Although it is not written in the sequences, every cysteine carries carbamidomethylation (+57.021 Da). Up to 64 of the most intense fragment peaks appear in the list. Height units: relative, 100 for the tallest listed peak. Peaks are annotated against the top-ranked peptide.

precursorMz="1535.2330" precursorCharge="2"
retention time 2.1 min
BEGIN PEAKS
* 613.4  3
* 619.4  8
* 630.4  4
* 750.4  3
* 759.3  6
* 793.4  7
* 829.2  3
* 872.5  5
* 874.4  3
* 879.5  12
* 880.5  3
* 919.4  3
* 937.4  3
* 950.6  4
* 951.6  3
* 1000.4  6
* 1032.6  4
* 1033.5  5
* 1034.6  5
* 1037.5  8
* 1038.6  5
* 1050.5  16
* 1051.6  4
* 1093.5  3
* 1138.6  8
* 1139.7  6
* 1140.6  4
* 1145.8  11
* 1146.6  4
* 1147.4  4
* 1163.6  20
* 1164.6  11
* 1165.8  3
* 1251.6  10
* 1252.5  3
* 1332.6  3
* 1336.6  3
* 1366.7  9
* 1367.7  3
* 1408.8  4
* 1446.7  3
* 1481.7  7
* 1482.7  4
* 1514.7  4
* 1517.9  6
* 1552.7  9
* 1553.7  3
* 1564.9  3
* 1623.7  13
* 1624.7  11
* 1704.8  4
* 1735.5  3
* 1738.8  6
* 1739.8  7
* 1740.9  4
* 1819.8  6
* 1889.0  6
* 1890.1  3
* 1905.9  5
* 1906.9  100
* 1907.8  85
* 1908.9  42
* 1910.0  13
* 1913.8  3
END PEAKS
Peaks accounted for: 619.4 y5 | 793.4 b6 | 879.5 y7 | 919.4 b8-H2O | 937.4 b8 | 950.6 y8 | 1032.6 b9-H2O | 1033.5 b9-NH3 | 1034.6 b9-NH3 isotope | 1037.5 y9 | 1038.6 y9 isotope | 1050.5 b9 | 1051.6 b9 isotope | 1138.6 y10 | 1139.7 y10 isotope | 1145.8 b10-H2O | 1163.6 b10 | 1164.6 b10 isotope | 1251.6 y11 | 1252.5 y11 isotope | 1366.7 y12 | 1367.7 y12 isotope | 1446.7 b13 | 1481.7 y13 | 1482.7 y13 isotope | 1552.7 y14 | 1553.7 y14 isotope | 1623.7 y15 | 1624.7 y15 isotope | 1738.8 y16 | 1739.8 y16 isotope | 1889.0 y18-H2O | 1890.1 y18-H2O isotope | 1906.9 y18 | 1907.8 y18 isotope | 1913.8 b18-H2O
Hits:
  YQCDLISGLLPADAADDLTSAFISDLER 99%
Formula: C133H209N33O48S; Calculated monoisotopic mass: 3068.4648 Da; Precursor error: -4.4 ppm; Explained intensity: 73%; Backbone bonds with an ion: 15 of 27; Measured neutral mass: 3068.451 Da

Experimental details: Proteolysis was carried out with trypsin. Data were collected on LTQ Orbitrap Velos. Expect fragment mass errors of up to 0.5 m/z.